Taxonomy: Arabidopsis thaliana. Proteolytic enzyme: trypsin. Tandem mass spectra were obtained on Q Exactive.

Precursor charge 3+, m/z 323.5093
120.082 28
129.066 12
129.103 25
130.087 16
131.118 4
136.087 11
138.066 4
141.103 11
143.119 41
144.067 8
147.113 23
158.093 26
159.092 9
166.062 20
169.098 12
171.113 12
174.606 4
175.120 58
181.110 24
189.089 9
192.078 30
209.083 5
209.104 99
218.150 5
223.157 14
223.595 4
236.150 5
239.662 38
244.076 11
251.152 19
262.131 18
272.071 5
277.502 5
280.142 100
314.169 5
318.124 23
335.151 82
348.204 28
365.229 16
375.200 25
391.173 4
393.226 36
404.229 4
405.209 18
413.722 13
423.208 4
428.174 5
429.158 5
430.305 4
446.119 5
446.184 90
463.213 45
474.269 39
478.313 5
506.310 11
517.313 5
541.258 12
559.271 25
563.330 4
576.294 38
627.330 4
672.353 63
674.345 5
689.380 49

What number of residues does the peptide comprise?
Length: 8 residues.

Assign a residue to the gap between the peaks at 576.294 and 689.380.
With a residue mass of 113.084, leucine or isoleucine (L/I) matches the gap of 113.086.

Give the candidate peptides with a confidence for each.
AAHLLQC(+57.02)R (confident)

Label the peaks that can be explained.
175.120 y1, 335.151 y2, 463.213 y3, 576.294 y4, 689.380 y5, 413.722 y6²⁺, 280.142 b3, 393.226 b4, 506.310 b5, 158.093 y1-NH3, 318.124 y2-NH3, 446.184 y3-NH3, 223.595 y3-NH3²⁺, 559.271 y4-NH3, 672.353 y5-NH3, 405.209 y6-NH3²⁺, 262.131 b3-H2O, 365.229 a4, 478.313 a5, 181.110 int(AH-CO), 209.104 int(AH), 223.157 int(HL-CO), 251.152 int(HL)

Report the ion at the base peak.
The peak at m/z 280.142 is assigned to b3, which represents the first 3 residues (AAH), charge 1+.

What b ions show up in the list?
b3, b4 and b5.

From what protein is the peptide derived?
Peroxisomal acyl-coenzyme A oxidase 1 (ACX1, O65202), residues 461 to 468 (other genes whose proteins hold it: 4).